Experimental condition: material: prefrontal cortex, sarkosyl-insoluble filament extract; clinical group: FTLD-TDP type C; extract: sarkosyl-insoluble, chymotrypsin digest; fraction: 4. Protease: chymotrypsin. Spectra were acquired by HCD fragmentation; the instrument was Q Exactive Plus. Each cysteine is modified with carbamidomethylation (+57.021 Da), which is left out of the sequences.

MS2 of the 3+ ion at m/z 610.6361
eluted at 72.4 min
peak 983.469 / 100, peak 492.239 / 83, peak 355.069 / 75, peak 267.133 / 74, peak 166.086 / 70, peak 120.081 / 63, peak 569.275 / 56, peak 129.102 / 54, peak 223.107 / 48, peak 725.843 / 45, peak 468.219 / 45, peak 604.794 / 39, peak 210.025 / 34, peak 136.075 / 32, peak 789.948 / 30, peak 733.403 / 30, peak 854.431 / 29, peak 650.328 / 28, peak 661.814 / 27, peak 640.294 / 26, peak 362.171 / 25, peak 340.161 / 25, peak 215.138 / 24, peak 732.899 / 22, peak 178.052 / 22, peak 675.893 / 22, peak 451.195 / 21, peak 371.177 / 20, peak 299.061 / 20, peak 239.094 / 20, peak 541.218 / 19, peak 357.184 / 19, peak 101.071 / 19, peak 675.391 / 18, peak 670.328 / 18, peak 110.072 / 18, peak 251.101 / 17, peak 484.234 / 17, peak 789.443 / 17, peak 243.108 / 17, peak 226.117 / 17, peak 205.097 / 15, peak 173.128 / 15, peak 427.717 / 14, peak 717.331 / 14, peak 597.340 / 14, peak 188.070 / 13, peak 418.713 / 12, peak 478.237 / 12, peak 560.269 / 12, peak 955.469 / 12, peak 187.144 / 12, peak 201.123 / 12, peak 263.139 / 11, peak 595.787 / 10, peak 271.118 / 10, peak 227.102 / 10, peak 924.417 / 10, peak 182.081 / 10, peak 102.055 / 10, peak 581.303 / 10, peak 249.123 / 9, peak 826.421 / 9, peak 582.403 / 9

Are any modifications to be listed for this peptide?
None.

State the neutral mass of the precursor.
The calculation (m/z − 1.00728) × 3 returns 1828.886 Da.

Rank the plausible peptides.
RCSHVTLEPGANQITF
ID confidence: confident, 99%

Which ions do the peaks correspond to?
101.07 Imm-Q
102.06 Imm-E
110.07 Imm-H
120.08 Imm-F
166.09 y1
173.13 VT-28 internal
187.14 TL-28 internal
201.12 VT internal
215.14 TL internal
226.12 PGA internal
227.10 EP internal
243.11 NQ internal
249.12 y2-18
267.13 y2
271.12 b4(2+)
340.16 PGAN internal
362.17 b6-18(2+)
371.18 b6(2+)
418.71 b7-18(2+)
427.72 b7(2+)
468.22 PGANQ internal
492.24 b8(2+)
560.27 b10-18(2+)
569.28 b10(2+)
581.30 PGANQI internal
595.79 b11-18(2+)
604.79 b11(2+)
640.29 b5
661.81 b12(2+)
717.33 b13-17(2+)
725.84 b13(2+)
854.43 b7
955.47 a8
983.47 b8

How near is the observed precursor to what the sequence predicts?
The deviation from the calculated m/z of 610.6369 is -1.4 ppm.

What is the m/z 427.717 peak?
Ion b7(2+) is the peak at m/z 427.717: the first 7 residues (RCSHVTL), charge 2+.

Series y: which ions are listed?
y1 and y2.

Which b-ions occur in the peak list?
b4, b5, b6, b7, b8, b10, b11, b12 and b13.